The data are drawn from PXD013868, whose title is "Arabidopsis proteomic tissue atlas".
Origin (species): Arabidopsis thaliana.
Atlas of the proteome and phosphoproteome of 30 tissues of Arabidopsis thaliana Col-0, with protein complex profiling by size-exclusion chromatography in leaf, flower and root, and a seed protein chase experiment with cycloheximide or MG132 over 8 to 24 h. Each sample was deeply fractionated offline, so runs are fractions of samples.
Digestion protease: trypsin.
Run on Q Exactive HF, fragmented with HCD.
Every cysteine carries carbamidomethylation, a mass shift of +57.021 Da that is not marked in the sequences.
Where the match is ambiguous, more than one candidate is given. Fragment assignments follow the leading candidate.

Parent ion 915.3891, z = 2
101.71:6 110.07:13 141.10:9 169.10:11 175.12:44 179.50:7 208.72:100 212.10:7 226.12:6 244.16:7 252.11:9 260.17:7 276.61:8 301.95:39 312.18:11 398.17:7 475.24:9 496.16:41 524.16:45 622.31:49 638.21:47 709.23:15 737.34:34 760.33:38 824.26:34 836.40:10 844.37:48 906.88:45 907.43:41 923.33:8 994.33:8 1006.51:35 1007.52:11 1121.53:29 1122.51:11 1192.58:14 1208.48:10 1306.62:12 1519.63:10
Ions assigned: 175.12: y1+ | 312.18: y2+ | 475.24: y3+ | 622.31: y4+ | 737.34: y5+ | 836.40: y6+ | 907.43: y7+ | 1006.51: y8+ | 1121.53: y9+ | 1192.58: y10+ | 1306.62: y11+ | 524.16: b4+ | 638.21: b5+ | 709.23: b6+ | 824.26: b7+ | 923.33: b8+ | 1208.48: b11+ | 496.16: a4+ | 906.88: parent-NH3++ | 252.11: internal HN | 110.07: immonium H
Assignment: CEN[-17.0265]HNADVAVDFYHR
Certainty: 0.70